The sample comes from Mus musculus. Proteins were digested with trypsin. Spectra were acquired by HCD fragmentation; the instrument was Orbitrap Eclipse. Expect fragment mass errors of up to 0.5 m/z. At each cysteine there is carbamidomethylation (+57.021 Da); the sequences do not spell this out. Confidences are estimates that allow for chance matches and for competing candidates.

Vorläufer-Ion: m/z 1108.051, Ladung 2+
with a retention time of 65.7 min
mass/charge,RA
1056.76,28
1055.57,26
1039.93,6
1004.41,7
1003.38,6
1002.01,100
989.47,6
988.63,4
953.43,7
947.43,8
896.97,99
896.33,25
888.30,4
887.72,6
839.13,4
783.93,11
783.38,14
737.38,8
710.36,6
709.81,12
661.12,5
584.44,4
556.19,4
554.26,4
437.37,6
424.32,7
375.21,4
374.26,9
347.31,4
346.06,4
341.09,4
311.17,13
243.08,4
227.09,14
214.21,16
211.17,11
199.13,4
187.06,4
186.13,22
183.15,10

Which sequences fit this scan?
NVPLPEFPEHPFQEEHLR, probability 99%

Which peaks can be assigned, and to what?
| m/z | ion |
|---|---|
| 1055.57 | y_8 |
| 896.33 | y_14 2+ or b_15 2+ |
| 186.13 | a_2 |
| 214.21 | b_2 |
| 783.38 | y_12 2+ |
| 311.17 | b_3 |
| 709.81 | y_11 2+ |
| 424.32 | b_4 |
| 554.26 | y_4 |

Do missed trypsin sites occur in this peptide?
Missed sites: 0.

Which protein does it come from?
Insulin-degrading enzyme (Ide, Q9JHR7), residues 282 to 299.